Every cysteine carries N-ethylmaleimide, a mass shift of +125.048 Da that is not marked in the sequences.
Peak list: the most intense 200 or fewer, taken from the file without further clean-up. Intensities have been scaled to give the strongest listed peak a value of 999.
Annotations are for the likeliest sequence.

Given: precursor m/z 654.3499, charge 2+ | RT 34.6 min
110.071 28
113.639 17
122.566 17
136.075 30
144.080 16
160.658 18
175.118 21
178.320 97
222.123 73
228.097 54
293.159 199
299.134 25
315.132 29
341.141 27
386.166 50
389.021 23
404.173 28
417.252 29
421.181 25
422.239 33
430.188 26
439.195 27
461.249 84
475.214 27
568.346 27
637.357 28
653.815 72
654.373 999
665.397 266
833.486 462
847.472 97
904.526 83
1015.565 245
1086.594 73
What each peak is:
* 228.097 = b(3)-18
* 315.132 = b(4)-18
* 386.166 = b(5)-18
* 404.173 = b(5)
* 417.252 = y(8)^2
* 422.239 = internal PPLN
* 475.214 = b(6)
* 568.346 = y(5)
* 665.397 = y(6)
* 833.486 = y(8)
* 904.526 = y(9)
Peptide matches:
* ASSSAAPAPPLNPK, probable
Modified residues: none
Mass error: -2.2 ppm
Intensity explained: 32%
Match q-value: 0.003
Neutral mass: 1306.685 Da
Peptide ends: one end was not made by the enzyme
Stretches of unproven order: A1-A5, P7-A8, P10-K14

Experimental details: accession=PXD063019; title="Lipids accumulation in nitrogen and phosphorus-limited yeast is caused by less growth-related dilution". Organisms in this study: Yarrowia lipolytica and Rhodotorula toruloides. The proteins underwent trypsin digestion. The experiment used HCD for fragmentation.